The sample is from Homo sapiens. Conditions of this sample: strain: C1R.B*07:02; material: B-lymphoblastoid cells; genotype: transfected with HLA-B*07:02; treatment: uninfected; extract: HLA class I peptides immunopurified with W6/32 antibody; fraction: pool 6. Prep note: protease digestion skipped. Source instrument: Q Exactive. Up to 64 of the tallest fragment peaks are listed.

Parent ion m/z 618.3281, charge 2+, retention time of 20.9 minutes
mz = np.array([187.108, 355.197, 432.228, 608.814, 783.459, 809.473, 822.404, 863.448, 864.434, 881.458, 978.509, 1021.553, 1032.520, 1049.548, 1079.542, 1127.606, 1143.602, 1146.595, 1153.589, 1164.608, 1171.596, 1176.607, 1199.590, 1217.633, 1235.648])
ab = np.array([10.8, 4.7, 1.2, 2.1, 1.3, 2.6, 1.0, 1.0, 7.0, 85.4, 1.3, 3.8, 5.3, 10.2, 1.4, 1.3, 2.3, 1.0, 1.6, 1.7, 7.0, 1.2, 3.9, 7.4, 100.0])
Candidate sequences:
1. RPREVQDPAPA (0.99)
Modified residues: none | Elemental formula: C52H86N18O17 | Precursor error: -0.2 ppm | Explained intensity: 87% | Bond coverage: 5 of 10 | Neutral mass: 1234.642 Da
Ions assigned: y2 at 187.108, y4 at 355.197, y10 at 1079.542, b7 at 881.458, b8 at 978.509, b9 at 1049.548, b10 at 1146.595, b7-H2O at 863.448, b7-NH3 at 864.434, b7-H2O++ at 432.228, b9-NH3 at 1032.520, a9 at 1021.553, p at 1235.648